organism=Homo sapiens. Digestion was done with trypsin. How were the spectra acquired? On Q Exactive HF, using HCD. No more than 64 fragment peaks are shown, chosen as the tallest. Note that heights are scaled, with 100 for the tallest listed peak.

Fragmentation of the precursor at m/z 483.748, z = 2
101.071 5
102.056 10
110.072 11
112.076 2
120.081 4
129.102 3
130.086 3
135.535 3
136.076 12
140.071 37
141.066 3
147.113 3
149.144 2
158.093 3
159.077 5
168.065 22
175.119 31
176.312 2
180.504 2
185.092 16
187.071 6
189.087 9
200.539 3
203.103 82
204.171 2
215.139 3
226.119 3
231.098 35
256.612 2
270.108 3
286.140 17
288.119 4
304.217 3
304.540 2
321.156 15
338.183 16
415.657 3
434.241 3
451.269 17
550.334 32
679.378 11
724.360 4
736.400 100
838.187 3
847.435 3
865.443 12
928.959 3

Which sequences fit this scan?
{"TEGEVIYR": "high"}

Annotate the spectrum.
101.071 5 ?
102.056 10 immonium E
110.072 11 ?
112.076 2 ?
120.081 4 ?
129.102 3 ?
130.086 3 ?
135.535 3 ?
136.076 12 immonium Y
140.071 37 ?
141.066 3 ?
147.113 3 ?
149.144 2 ?
158.093 3 y1-NH3
159.077 5 int. EG-CO
168.065 22 ?
175.119 31 y1
176.312 2 ?
180.504 2 ?
185.092 16 ?
187.071 6 int. EG
189.087 9 ?
200.539 3 ?
203.103 82 a2
204.171 2 ?
215.139 3 ?
226.119 3 ?
231.098 35 b2
256.612 2 ?
270.108 3 b3-H2O
286.140 17 int. GEV
288.119 4 b3
304.217 3 ?
304.540 2 ?
321.156 15 y2-NH3
338.183 16 y2
415.657 3 ?
434.241 3 y3-NH3
451.269 17 y3
550.334 32 y4
679.378 11 y5
724.360 4 ?
736.400 100 y6
838.187 3 ?
847.435 3 y7-H2O
865.443 12 y7
928.959 3 ?

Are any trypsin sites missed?
No.

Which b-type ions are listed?
b2 and b3.

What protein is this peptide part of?
Laminin subunit beta-2 (LAMB2, P55268), residues 213 to 220.

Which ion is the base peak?
That's y6 at m/z 736.400, in other words the last 6 residues (GEVIYR), charge 1+.